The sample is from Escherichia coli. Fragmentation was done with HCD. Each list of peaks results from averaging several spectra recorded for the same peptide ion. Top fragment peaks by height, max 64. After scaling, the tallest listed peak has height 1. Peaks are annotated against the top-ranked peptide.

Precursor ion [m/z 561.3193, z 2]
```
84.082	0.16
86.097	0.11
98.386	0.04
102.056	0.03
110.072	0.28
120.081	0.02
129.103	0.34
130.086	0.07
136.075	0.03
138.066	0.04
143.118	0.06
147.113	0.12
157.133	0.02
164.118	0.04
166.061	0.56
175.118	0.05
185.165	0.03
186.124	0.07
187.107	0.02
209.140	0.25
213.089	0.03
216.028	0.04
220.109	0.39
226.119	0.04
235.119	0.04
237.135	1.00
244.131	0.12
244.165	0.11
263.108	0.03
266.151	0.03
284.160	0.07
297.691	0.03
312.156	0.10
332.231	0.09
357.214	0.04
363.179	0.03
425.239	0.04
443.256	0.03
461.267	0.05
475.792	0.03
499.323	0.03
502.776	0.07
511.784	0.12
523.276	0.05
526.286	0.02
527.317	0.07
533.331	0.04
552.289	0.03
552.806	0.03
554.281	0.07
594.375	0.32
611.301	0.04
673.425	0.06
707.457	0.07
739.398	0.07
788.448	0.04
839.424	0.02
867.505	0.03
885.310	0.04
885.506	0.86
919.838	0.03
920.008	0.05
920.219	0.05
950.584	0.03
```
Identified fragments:
84.082  imm K-NH3
86.097  imm L/I
102.056  imm E
110.072  imm H
129.103  y1-H2O
130.086  y1-NH3
147.113  y1
186.124  internal-GK
209.140  a2
213.089  internal-PD
235.119  internal-HP
237.135  b2
312.156  internal-PDV
332.231  y3
425.239  internal-PDVL
443.256  y8(2+)
502.776  y9-H2O(2+)
511.784  y9(2+)
552.806  prec-NH3(2+)
554.281  internal-PDVLE
611.301  internal-PDVLEG
673.425  y6
788.448  y7
885.506  y8
Call: VHPDVLEGKK
Reliability: near certain, 99%
Alternatives: none
Molecular formula: C50H84N14O15
Cleavages seen: 6 of 9